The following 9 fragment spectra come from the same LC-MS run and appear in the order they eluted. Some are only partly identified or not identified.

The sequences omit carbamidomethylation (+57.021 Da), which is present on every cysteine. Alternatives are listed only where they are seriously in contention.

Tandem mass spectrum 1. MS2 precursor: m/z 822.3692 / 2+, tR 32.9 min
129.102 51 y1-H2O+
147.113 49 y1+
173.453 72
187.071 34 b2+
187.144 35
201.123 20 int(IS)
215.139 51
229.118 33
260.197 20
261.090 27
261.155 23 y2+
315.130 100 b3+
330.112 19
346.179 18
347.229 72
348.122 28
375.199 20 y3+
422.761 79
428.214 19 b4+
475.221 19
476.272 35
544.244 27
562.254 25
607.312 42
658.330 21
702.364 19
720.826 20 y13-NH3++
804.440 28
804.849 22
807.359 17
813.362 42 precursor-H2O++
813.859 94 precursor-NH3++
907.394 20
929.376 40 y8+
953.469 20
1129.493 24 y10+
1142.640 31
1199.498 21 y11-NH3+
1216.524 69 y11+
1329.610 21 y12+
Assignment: GEQISSIGSQEMNNK with a sodium ion in place of a proton (+21.982 Da) (unlocalised) (fairly high)

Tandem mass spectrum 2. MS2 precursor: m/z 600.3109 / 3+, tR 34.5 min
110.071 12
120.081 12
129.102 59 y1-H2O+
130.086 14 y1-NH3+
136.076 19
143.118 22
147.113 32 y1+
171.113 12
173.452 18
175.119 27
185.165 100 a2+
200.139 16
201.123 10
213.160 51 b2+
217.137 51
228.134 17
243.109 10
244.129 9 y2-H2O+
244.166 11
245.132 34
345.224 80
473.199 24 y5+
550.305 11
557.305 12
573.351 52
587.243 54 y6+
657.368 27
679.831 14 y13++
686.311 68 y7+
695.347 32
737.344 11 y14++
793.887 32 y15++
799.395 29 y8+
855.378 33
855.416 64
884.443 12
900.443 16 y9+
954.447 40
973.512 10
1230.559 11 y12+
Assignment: IVIDKDNTTIVNGN(-nh3)GDK (medium); else IVIDKDNTTIVN(-nh3)GNGDK (very low)

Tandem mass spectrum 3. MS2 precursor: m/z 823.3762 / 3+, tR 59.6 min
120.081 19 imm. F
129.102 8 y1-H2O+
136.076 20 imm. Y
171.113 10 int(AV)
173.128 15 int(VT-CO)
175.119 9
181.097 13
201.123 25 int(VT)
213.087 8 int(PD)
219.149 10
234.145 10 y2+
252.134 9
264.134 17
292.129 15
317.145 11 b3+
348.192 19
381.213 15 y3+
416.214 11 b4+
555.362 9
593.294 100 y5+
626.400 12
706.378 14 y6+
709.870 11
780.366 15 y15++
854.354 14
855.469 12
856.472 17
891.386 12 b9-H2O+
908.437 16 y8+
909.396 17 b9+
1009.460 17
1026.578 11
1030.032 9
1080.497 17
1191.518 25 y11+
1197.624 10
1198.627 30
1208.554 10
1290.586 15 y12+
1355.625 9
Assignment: TSQVTGDGYPTAVN(-nh3)GESDIPDFSK (very low)

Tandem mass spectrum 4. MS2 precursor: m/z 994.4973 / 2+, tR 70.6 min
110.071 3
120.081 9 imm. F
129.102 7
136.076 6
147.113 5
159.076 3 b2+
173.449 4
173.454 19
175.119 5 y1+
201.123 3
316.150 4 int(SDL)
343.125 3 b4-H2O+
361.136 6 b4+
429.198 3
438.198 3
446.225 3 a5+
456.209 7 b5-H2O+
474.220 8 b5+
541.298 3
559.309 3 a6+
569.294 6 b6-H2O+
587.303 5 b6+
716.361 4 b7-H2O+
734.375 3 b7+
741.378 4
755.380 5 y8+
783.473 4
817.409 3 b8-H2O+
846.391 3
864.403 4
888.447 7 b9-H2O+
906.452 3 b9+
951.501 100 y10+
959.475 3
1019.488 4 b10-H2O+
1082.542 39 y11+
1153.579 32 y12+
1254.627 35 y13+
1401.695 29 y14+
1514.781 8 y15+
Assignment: GTSDLLFTAMPVN(-nh3)GAGVAQR (low); else GTSDLLFTAMPVNGAGVAQ(-nh3)R (very low)

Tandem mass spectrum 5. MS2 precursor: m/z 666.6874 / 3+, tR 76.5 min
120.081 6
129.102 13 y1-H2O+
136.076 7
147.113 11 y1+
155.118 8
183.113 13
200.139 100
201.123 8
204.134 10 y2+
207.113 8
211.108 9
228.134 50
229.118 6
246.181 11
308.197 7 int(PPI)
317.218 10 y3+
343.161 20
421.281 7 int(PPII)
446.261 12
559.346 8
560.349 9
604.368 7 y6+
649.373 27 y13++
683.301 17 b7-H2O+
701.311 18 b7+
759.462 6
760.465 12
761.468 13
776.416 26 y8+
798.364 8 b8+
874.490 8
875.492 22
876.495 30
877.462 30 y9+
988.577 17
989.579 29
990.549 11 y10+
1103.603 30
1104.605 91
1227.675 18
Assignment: N(deam)GQDALTPPIITGDSSILGK (medium)

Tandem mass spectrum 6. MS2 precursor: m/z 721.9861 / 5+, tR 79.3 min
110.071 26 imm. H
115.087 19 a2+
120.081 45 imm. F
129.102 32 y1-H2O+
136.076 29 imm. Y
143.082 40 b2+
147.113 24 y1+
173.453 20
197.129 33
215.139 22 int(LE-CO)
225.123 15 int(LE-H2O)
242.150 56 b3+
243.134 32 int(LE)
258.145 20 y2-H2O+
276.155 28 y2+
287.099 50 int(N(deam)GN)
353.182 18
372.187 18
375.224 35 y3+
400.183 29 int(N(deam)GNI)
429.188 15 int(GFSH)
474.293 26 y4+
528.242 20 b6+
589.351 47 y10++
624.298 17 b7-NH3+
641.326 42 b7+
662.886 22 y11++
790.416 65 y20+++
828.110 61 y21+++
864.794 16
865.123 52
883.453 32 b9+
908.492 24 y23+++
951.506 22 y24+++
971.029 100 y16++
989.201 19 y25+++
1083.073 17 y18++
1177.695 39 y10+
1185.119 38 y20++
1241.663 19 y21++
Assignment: AAVN(deam)GNILELQLGFSHPINYEFPKDIHIVVEK (fairly high); else AAVNGN(deam)ILELQLGFSHPINYEFPKDIHIVVEK (very low)

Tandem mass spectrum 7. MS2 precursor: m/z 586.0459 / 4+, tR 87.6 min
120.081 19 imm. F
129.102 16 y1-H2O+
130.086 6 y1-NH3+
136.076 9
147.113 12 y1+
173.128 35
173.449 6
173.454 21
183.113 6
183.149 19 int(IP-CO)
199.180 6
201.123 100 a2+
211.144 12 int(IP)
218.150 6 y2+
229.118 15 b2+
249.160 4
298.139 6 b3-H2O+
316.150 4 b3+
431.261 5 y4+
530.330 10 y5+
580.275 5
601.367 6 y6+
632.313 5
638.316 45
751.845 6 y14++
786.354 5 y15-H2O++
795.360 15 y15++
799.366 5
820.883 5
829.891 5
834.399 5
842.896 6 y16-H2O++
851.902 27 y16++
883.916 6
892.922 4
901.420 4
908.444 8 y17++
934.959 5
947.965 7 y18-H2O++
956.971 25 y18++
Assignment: DLSIPILSVEDGTFNTAVNVAK + a calcium ion in place of two protons (+37.947 Da) (site open) (fairly high)

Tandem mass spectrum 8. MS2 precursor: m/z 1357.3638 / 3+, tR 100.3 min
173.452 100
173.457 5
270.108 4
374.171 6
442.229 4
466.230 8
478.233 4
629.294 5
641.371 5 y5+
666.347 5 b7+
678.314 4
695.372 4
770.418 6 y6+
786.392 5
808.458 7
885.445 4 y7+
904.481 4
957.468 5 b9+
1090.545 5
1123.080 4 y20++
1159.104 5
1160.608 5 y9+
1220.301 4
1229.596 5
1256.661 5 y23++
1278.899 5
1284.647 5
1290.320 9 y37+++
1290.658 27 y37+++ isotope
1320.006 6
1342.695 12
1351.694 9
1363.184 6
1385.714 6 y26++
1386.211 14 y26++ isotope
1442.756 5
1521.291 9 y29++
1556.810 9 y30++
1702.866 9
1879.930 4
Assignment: LSPDGPVYQAGTLSGNPVAMAAGLASLEQIFKDETLH(ox)VR as its M+1 isotope (fairly high)

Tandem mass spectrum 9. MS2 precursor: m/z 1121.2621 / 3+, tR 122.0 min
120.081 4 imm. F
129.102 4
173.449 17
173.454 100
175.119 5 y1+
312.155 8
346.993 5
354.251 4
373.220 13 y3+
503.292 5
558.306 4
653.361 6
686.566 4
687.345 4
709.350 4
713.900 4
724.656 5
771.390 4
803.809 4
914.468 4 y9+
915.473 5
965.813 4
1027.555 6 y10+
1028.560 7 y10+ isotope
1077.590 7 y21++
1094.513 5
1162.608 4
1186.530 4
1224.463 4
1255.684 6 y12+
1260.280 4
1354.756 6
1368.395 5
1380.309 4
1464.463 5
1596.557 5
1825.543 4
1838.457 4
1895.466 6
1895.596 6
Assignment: ALQENPISGQGLPAFGTNVLVN(deam)ILNEAGGLPTR (low)

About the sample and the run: Species in the dataset: Sulfurospirillum multivorans and Sulfurospirillum cavolei NBRC 109482. Experimental condition: material: cells; extract: crude extract, short SDS gel cleanup. Digested with trypsin. Setup: Orbitrap Fusion, HCD.